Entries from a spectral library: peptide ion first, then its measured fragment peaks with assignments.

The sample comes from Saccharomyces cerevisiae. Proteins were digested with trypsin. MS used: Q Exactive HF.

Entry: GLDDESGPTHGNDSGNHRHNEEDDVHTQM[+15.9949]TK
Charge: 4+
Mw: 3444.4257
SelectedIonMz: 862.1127
mz         abundance  Ion
1071.451   1000
624.303    995        y5
1093.443   693
973.086    652        y26^3 13C
1293.516   637        b24^2
560.306    591        y5-CH4SO
430.719    557        y7^2
286.140    550        b3
761.363    546        y6
381.184    522        y6^2
1010.412   487
1033.117   480
802.366    462
1219.518   457        y10
1086.781   454
1092.446   445        y29^3
1071.125   411
951.419    394
1187.013   378        y21-CH4SO^2
395.197    355        y3
1076.460   351        y18^2 13C
697.368    348        y6-CH4SO
372.179    348        y6-H2O^2
859.026    344
972.760    329        y26^3
846.397    327
1054.440   324
943.740    303        y25^3
1028.918   302
860.433    302        y7
1208.463   302
1150.943   294
401.170    294        b4
903.727    293
1285.497   286
832.418    285
1219.009   279        y21^2
1125.414   276
922.409    273
237.136    269
975.450    266        y8
421.714    265        y7-H2O^2
857.853    254        parent-NH3^4
1043.956   253
1027.433   252
839.325    252
1285.013   252        b24-NH3^2
796.444    251
973.736    247
248.160    246        y2
1075.964   241        y18^2
1093.971   237
1209.979   237
1200.460   230
360.102    230        internal DDE
853.027    225
1291.507   218
1009.425   213        b10
994.435    212
1178.493   211        b22^2
988.763    211
696.307    211
245.077    209
924.729    207        y24^3
896.357    207
1081.435   206
837.360    203
717.981    200
1577.608   197
1011.403   193
331.198    191        y3-CH4SO
766.321    189
1201.496   187
1256.044   186
813.340    184
858.709    182        y22^3
966.755    181
1086.442   179
1059.431   178
1032.767   175
983.083    174
523.255    173        y4
938.061    172
1035.446   172
1015.762   171        y27^3
911.452    170
898.379    169
832.024    169
985.396    168
743.346    164        y6-H2O
895.359    164
907.369    163
1133.967   163
919.384    162
1065.108   160
417.126    159
1004.413   158
961.072    158
1084.918   157
506.230    157        y4-NH3
How sure: 0.99